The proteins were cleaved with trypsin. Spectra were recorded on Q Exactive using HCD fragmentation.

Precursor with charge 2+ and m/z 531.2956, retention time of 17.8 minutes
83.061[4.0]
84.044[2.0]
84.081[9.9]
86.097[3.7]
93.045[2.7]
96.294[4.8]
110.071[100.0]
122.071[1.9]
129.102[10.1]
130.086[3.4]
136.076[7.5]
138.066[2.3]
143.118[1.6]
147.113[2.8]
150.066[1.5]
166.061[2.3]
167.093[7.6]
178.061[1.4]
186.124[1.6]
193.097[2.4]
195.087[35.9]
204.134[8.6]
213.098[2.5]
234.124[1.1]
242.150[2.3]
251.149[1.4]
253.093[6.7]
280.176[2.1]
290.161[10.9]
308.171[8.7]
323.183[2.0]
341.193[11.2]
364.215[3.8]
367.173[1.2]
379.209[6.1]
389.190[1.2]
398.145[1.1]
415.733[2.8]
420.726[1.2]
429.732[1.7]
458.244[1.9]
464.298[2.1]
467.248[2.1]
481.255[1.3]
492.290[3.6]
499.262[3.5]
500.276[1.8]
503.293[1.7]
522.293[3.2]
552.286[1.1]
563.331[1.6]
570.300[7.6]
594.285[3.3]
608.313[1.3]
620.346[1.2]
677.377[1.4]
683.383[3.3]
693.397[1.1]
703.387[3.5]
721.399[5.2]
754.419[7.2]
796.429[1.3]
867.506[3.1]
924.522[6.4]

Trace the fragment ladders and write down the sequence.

With m/z 531.2956 and charge 2+, the precursor has a neutral mass of 1060.577 Da.

Reading from the C-terminal end, the y series starts at water plus a proton (19.018):
y1 147.113: +128.095 = K
y2 204.134: +57.021 = G
y3 341.193: +137.059 = H
y5 499.262: +158.069 = a gap consistent with A + S, or G + T
y6 570.300: +71.038 = A
y7 683.383: +113.083 = L/I
y8 754.419: +71.036 = A
y9 867.506: +113.087 = L/I
y10 924.522: +57.016 = G
What remains between the final y ion and the whole peptide (MH+)? 137.06 = H

With a proton (1.007) as the starting point, the b ladder from the N-terminus reads:
b2 195.087: +194.080 = a gap consistent with G + H
b3 308.171: +113.084 = L/I
b4 379.209: +71.038 = A
b5 492.290: +113.081 = L/I
b6 563.331: +71.041 = A
b7 620.346: +57.015 = G
b8 721.399: +101.053 = T
Delta (MH+ - H2O - last b): 322.17 = an unread stretch

Match = HGIAIAGTHGK, mass (calc.) = 1060.578 Da. Caveat: nothing in these steps tells L from I.

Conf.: secure, 99%
Fragment matches:
mz,ion
84.081,Imm-K-NH3
86.097,Imm-L/I
110.071,Imm-H
129.102,y1-H2O
130.086,y1-NH3
147.113,y1
167.093,a2
186.124,y2-H2O
195.087,b2
204.134,y2
242.150,internal GIA
280.176,a3
290.161,b3-H2O
308.171,b3
323.183,y3-H2O
341.193,y3
367.173,internal AGTH
379.209,b4
420.726,b9-H2O^2
429.732,b9^2
458.244,b10^2
464.298,a5
481.255,y5-H2O
492.290,b5
499.262,y5
522.293,parent-H2O^2
552.286,y6-H2O
563.331,b6
570.300,y6
620.346,b7
683.383,y7
703.387,b8-H2O
721.399,b8
754.419,y8
867.506,y9
924.522,y10